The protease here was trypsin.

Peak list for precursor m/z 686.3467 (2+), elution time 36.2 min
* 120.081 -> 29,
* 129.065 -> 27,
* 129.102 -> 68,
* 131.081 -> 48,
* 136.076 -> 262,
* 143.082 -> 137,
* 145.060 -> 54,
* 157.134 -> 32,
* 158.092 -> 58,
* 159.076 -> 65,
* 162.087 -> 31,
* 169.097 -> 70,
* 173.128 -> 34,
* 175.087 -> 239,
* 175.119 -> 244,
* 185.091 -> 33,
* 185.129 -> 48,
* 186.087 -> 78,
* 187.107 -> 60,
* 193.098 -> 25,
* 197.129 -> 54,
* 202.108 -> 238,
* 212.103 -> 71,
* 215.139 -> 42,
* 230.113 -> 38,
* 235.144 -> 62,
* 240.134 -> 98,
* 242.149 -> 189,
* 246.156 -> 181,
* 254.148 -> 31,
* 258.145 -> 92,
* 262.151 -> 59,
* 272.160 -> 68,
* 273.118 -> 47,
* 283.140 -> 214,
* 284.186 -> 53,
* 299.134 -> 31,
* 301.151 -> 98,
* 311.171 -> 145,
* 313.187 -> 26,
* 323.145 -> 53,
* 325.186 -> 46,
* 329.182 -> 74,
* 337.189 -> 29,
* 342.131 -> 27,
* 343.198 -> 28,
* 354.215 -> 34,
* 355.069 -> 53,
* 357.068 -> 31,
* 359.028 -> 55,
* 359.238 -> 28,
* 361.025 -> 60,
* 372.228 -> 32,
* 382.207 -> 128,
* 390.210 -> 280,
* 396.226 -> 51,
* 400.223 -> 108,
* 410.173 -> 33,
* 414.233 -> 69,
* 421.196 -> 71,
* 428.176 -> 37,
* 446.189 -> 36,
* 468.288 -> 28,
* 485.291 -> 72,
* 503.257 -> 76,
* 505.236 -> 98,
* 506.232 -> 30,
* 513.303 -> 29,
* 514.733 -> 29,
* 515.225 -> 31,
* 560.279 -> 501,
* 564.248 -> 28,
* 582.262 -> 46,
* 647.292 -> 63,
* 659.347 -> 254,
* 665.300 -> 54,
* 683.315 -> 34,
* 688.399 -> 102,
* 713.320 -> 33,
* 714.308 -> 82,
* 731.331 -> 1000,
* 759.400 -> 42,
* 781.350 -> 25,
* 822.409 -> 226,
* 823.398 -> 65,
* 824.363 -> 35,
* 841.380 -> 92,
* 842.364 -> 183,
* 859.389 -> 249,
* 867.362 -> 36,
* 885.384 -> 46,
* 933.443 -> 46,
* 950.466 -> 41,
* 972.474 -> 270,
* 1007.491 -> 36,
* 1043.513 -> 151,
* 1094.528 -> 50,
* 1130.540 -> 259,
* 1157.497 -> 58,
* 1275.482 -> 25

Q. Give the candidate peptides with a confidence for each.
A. AAVSALQPEDSQR [0.99]

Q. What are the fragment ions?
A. 131.081 -> int. SA-28 | 143.082 -> b_2 | 157.134 -> int. AL-28 | 158.092 -> y_1-17 | 159.076 -> int. SA | 169.097 -> int. VS-18 | 175.119 -> y_1 | 185.129 -> int. AL | 187.107 -> int. VS | 240.134 -> int. AVS-18 | 242.149 -> b_3 | 254.148 -> int. SAL-18 | 258.145 -> int. AVS | 272.160 -> int. SAL | 311.171 -> b_4-18 | 313.187 -> int. ALQ | 329.182 -> b_4 | 342.131 -> int. PED | 382.207 -> b_5-18 | 390.210 -> y_3 | 400.223 -> b_5 | 421.196 -> y_7-18^2+ | 505.236 -> y_4 | 513.303 -> b_6 | 713.320 -> y_6-18 | 714.308 -> y_6-17 | 731.331 -> y_6 | 841.380 -> y_7-18 | 842.364 -> y_7-17 | 859.389 -> y_7 | 972.474 -> y_8 | 1043.513 -> y_9 | 1130.540 -> y_10

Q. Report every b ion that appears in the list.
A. b2, b3, b4, b5 and b6.

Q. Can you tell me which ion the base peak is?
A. The m/z 731.331 peak is y_6, meaning the last 6 residues (PEDSQR), charge 1+.